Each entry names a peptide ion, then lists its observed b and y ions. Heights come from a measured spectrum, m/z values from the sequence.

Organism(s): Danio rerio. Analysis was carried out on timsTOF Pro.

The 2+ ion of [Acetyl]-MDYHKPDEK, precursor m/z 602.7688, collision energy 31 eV
276.155 100 y2
289.085 25 b2
391.182 33 y3
452.149 12 b3
488.235 84 y4
589.208 36 b4
616.330 16 y5
717.302 31 b5
753.389 21 y6
814.355 12 b6
916.452 30 y7
929.382 12 b7
1031.479 20 y8
1058.425 13 b8

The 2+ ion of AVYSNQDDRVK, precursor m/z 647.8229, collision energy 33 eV
334.176 32 b3
402.282 32 y3
421.208 19 b4
517.309 53 y4
632.336 56 y5
663.310 34 b6
760.395 21 y6
874.438 28 y7
961.470 100 y8
1049.465 10 b9
1124.533 26 y9
1148.533 46 b10

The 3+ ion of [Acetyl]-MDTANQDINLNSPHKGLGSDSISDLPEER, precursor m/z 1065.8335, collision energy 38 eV
289.085 60 b2
304.162 92 y2
390.133 45 b3
461.170 37 b4
530.257 35 y4
643.341 100 y5
801.902 63 y15++
818.299 63 b7
845.400 30 y7
918.958 42 y17++
946.452 98 b17++
958.484 17 y8
1019.495 17 y19++
1045.516 38 y9
1075.992 53 b20++
1076.037 32 y20++
1247.114 43 y23++
1368.165 15 y25++
1446.669 87 b27++
1474.702 67 y14

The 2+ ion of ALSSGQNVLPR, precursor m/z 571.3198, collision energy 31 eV
272.160 100 b3
272.172 70 y2
359.193 19 b4
385.256 95 y3
484.324 73 y4
544.273 28 b6
598.367 71 y5
658.315 29 b7
726.426 41 y6
783.447 62 y7
870.468 18 b9
870.479 29 y8
957.511 70 y9

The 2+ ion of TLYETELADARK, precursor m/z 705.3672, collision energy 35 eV
215.139 10 b2
303.214 7 y2
374.251 19 y3
378.202 23 b3
489.278 9 y4
507.245 18 b4
560.315 100 y5
608.293 15 b5
673.399 7 y6
737.335 14 b6
802.442 7 y7
850.419 15 b7
903.489 17 y8
1032.532 10 y9
1195.595 7 y10
1263.622 9 b11

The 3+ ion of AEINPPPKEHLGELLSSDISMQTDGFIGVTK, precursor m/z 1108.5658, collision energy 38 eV
404.250 71 y4
428.214 24 b4
517.334 35 y5
525.267 20 b5
622.320 11 b6
706.862 38 b13++
721.424 89 y7
763.404 28 b14++
819.946 39 b15++
836.451 55 y8
847.467 12 b8
863.462 80 b16++
906.978 42 b17++
937.499 11 y9
964.492 44 b18++
976.510 42 b9
1021.012 29 y19++
1021.034 13 b19++
1049.522 55 y20++
1064.550 35 b20++
1065.557 36 y10
1113.569 100 b10
1194.099 11 b22++
1196.598 66 y11
1244.623 47 b23++
1283.630 11 y12
1302.136 62 b24++
1396.714 11 y13
1448.742 25 y27++
1538.768 13 b29++

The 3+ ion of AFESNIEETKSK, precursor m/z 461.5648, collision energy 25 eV
219.113 21 b2
234.145 9 y2
361.190 23 y6++
362.240 77 y3
417.732 37 y7++
435.187 23 b4
463.287 41 y4
474.753 37 y8++
518.269 72 y9++
549.230 36 b5
575.275 33 b10++
582.791 67 y10++
592.330 100 y5
656.325 26 y11++
662.314 25 b6
721.373 44 y6
791.357 13 b7
834.457 66 y7
948.500 38 y8
1021.447 7 b9
1035.532 25 y9
1164.574 9 y10

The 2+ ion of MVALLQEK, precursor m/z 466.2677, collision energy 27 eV
231.116 12 b2
276.155 11 y2
302.153 15 b3
404.214 25 y3
415.237 12 b4
517.298 87 y4
528.321 2 b5
630.382 29 y5
656.380 3 b6
701.419 100 y6
785.423 3 b7
800.488 42 y7

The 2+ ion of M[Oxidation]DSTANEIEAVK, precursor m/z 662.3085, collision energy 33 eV
246.181 45 y2
263.070 67 b2
317.218 55 y3
350.102 100 b3
446.261 55 y4
451.149 36 b4
522.186 34 b5
559.345 36 y5
636.229 23 b6
688.388 46 y6
765.272 31 b7
802.430 86 y7
873.468 24 y8
878.356 17 b8
974.515 26 y9
1061.547 18 y10
1176.574 11 y11

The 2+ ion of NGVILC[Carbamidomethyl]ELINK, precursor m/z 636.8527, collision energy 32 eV
261.156 13 y2
271.140 40 b3
374.240 28 y3
384.224 13 b4
487.324 22 y4
497.308 6 b5
616.366 22 y5
657.339 9 b6
776.397 60 y6
786.381 13 b7
889.481 100 y7
899.466 12 b8
1002.565 38 y8
1012.550 19 b9
1101.634 3 y9
1158.655 3 y10